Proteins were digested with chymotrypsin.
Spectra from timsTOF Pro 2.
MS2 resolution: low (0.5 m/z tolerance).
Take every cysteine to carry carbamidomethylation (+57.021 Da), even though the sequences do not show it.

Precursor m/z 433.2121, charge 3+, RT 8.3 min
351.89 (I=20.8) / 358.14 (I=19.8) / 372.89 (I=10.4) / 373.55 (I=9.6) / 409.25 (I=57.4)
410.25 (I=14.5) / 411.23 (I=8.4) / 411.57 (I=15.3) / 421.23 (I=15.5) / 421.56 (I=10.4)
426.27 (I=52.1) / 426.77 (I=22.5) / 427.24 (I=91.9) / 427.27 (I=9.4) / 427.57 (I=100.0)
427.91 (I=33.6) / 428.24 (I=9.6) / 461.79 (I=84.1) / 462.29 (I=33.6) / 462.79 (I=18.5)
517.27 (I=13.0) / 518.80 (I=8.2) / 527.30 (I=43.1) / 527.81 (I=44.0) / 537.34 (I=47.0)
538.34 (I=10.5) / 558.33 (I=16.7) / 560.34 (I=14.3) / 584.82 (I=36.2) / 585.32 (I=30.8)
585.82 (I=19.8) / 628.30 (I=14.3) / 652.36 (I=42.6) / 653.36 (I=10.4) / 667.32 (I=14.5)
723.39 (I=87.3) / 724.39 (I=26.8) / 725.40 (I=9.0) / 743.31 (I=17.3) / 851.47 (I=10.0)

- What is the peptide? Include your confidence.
  EDMAKADKARY - 99%

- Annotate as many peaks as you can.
  358.14 is b3-H2O; 409.25 is y3; 410.25 is y3 iso1; 426.27 is y7^2; 427.57 is prec-H2O^3; 461.79 is y8^2; 527.30 is y9^2; 537.34 is y4; 538.34 is y4 iso1; 584.82 is y10^2; 628.30 is b6-H2O; 652.36 is y5; 653.36 is y5 iso1; 723.39 is y6; 724.39 is y6 iso1; 743.31 is b7-H2O; 851.47 is y7

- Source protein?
  High mobility group protein B1 (HMGB1, P09429), residues 61 to 71.